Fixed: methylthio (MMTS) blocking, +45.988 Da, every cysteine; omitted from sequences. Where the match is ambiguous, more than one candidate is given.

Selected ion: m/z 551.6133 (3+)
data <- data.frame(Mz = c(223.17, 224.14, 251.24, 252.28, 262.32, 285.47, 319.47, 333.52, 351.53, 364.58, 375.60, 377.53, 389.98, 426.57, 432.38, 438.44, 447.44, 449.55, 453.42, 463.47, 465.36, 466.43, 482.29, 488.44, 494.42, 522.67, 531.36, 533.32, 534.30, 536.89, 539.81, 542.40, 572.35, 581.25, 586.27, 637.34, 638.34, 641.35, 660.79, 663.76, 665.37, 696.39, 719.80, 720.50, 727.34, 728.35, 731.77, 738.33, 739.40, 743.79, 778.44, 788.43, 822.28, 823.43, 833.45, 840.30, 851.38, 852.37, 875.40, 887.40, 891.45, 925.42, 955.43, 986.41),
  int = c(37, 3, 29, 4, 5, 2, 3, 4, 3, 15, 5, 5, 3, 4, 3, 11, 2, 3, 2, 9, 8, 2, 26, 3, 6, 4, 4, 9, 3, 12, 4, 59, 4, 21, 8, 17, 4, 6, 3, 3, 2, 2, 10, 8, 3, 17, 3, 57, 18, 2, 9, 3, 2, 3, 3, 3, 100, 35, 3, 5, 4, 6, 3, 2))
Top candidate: VGKPAPDIFFVCASR (secure)
PTMs: only the fixed ones
Elemental formula: C75H117N19O19S2
Calculated monoisotopic mass: 1651.8215 Da
Explained intensity: 23%
Cleavages seen: 8 of 14
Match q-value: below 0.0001
Organism: Bemisia tabaci
What each peak is:
y6++: 364.58
y7++: 438.44
b5: 453.42
b9++: 463.47
y4: 482.29
b6-NH3: 533.32
b6-NH3 iso1: 534.30
b10++: 536.89
y5: 581.25
b12++: 660.79
b7: 665.37
b13++: 696.39
y6: 728.35
b8: 778.44
y7: 875.40
b9: 925.42

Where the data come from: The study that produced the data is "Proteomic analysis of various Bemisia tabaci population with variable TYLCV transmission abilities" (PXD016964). The sample was prepared from Bemisia tabaci. Conditions of this sample: material: whole adult insects; medium: cotton seedlings. Peptides were produced with trypsin as the protease. The spectra were recorded on LTQ Orbitrap Velos. Expect fragment mass errors of up to 0.5 m/z.